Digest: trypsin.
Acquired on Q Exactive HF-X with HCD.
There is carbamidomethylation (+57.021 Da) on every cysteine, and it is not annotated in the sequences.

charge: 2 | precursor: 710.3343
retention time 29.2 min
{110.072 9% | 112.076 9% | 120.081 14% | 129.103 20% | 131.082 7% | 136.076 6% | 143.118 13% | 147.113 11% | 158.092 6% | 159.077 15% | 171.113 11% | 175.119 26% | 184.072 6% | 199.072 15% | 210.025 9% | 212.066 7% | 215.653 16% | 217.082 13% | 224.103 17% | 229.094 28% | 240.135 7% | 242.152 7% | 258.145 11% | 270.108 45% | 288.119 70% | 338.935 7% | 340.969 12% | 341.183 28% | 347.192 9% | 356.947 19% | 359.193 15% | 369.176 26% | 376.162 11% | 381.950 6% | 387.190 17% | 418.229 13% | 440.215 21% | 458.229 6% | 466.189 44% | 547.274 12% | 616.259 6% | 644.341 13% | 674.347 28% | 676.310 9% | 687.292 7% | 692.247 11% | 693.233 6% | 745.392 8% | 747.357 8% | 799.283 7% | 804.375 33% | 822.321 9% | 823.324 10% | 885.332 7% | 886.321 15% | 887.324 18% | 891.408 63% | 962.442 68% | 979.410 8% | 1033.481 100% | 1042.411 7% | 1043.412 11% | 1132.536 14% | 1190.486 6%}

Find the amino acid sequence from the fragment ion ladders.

Converting the precursor at m/z 710.3343 (2+) to neutral mass gives 1418.654 Da.

Reading the y ions from the C-terminus, with water plus a proton (19.018) as the start:
y1 147.113: +128.095 = K
y3 347.192: +200.079 = a mass that would fit A + E
y4 418.229: +71.037 = A
y5 547.274: +129.045 = E
y6 676.310: +129.036 = E
y7 747.357: +71.047 = A
y8 804.375: +57.018 = G
y9 891.408: +87.033 = S
y10 962.442: +71.034 = A
y11 1033.481: +71.039 = A
y12 1132.536: +99.055 = V
From the final y ion to the full peptide (MH+): 287.13 = a mass that would fit M + R, or T + W

The b series is read from the N-terminus and starts from a proton (1.007):
b2 217.082: +216.075 = a mass that would fit D + T, or E + S
b3 288.119: +71.037 = A
b4 387.190: +99.071 = V
b5 458.229: +71.039 = A

From these steps alone: [gap 216.075]AVAASGAEEA[gap 200.079]K.

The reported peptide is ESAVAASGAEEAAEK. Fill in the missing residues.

ES weighs 216.075, for the gap of 216.075.
AE weighs 200.080, for the gap of 200.079.
Total: 1418.653 Da calculated, 1418.654 Da from the precursor.

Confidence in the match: secure
Annotated peaks:
  147.113 y1+ +K
  347.192 y3+ +AE
  418.229 y4+ +A
  547.274 y5+ +E
  676.310 y6+ +E
  747.357 y7+ +A
  804.375 y8+ +G
  891.408 y9+ +S
  962.442 y10+ +A
  1033.481 y11+ +A
  1132.536 y12+ +V
  217.082 b2+ +ES
  288.119 b3+ +A
  387.190 b4+ +V
  458.229 b5+ +A
  129.103 y1-H2O+
  258.145 y2-H2O+
  199.072 b2-H2O+
  270.108 b3-H2O+
  369.176 b4-H2O+
  440.215 b5-H2O+
  359.193 a4+
  131.082 SA-CO internal
  143.118 AV-CO internal
  159.077 SA internal
  171.113 AV internal
  242.152 AVA internal